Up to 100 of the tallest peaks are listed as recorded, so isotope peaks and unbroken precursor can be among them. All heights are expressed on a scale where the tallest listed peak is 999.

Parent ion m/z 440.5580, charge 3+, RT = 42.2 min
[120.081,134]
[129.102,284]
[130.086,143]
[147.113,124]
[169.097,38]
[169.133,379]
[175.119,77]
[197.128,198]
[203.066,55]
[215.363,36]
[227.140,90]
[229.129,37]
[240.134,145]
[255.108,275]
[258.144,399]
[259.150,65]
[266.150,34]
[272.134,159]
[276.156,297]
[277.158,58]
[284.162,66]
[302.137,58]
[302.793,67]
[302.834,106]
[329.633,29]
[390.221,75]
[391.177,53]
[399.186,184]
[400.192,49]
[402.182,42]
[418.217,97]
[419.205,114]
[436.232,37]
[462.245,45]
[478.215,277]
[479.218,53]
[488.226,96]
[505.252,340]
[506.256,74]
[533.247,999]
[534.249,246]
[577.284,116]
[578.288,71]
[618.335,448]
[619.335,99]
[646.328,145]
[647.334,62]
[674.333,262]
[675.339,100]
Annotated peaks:
* 533.25 = b(4)
* 618.34 = a(5)
* 258.14 = y(2)-H2O
* 169.13 = internal PV-CO
* 505.25 = a(4)
* 276.16 = y(2)
* 129.10 = y(1)-H2O
* 478.22 = y(4)
* 255.11 = b(2)-NH3
* 674.33 = y(6)
* 534.25 = b(4) M+1
* 197.13 = internal PV
* 399.19 = internal PVSD
* 272.13 = b(2)
* 646.33 = b(5)
* 130.09 = y(1)-NH3
* 120.08 = imm(F)
* 147.11 = y(1)
* 577.28 = y(5)
* 419.21 = b(3)
* 675.34 = y(6) M+1
* 619.34 = a(5) M+1
* 418.22 = internal RFN
* 506.26 = a(4) M+1
* 578.29 = y(5) M+1
* 284.16 = internal PVS
* 259.15 = y(2)-H2O M+1
* 647.33 = b(5) M+1
* 302.14 = internal VSD
* 277.16 = y(2) M+1
* 203.07 = internal SD
* 391.18 = y(3)
* 479.22 = y(4) M+1
* 400.19 = internal PVSD M+1
* 402.18 = b(3)-NH3
* 266.15 = internal PVS-H2O
First choice: DRFNIPVSDEK 99%
Chemical formula: C57H90N16O20; Explained intensity: 88%; Bond coverage: 9 of 10; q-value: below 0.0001; Protein: Pyruvate dehydrogenase E1 component (aceE, B4F0Y8); Protein positions: 424-434; Organism: Proteus mirabilis; Residues whose order the peaks leave open: D1-R2

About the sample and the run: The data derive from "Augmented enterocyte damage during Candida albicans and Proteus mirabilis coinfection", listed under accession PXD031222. Species listed for the study: Candida albicans and Proteus mirabilis HI4320. Sample conditions: strain: HI4320; medium: KBM cell culture medium; treatment: none (unconditioned medium); time: 5 h. The protein sample was treated with trypsin for digestion. Mass spectrometer used: Q Exactive HF.